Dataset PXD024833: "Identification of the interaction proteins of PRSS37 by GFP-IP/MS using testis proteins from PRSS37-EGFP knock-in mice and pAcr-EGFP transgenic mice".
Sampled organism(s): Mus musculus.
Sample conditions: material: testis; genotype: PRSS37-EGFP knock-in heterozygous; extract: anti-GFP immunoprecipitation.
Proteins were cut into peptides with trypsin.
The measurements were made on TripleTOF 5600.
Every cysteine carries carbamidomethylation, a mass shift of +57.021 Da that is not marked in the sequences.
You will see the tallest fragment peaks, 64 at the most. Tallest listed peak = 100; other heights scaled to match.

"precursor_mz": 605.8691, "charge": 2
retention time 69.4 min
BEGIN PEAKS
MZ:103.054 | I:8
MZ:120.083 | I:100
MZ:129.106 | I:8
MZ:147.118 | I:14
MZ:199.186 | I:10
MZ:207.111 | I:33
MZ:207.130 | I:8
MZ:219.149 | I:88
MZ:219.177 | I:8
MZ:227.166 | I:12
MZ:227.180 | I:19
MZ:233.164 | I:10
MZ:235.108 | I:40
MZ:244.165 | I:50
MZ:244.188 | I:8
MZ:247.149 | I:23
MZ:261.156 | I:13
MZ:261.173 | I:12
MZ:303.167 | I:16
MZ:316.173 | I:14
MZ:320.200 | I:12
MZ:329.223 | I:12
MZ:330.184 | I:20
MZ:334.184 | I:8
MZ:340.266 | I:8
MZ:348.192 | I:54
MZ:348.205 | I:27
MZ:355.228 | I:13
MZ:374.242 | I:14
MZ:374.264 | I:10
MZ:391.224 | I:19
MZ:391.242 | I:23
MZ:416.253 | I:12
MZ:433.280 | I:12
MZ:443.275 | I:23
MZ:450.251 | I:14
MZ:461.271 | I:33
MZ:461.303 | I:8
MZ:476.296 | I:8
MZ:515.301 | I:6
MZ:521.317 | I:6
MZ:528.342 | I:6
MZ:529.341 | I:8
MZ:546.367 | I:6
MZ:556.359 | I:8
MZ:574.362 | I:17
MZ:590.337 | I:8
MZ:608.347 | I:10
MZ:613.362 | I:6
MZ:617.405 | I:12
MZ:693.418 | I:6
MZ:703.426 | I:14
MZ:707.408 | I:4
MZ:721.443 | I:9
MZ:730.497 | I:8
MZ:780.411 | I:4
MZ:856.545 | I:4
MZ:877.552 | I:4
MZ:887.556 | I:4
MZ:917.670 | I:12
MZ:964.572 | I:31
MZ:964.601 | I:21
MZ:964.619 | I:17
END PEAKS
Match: FVSFLLLFPK
Estimated confidence: 99%
Runners-up: none close
PTMs: none; Elemental formula: C64H95N11O12; Calculated monoisotopic mass: 1209.7162 Da; Matched intensity: 38%; Backbone bonds with an ion: 6 of 9; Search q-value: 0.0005; Protein match: MGAT4 family, member F (Mgat4f, G3XA12); Location: 268-277; Protein's organism: Mus musculus; Neutral mass: 1209.724 Da; Order not fixed by the main ion series: F1-V2, L7-F8, P9-K10
Annotation: immonium F 120.083, a2 219.149, SFL internal 348.192, y2 244.165, SFLL internal 461.271, y8 964.572, FLL internal 374.242, y5 617.405, y6 730.497, b6 707.408, y7 877.552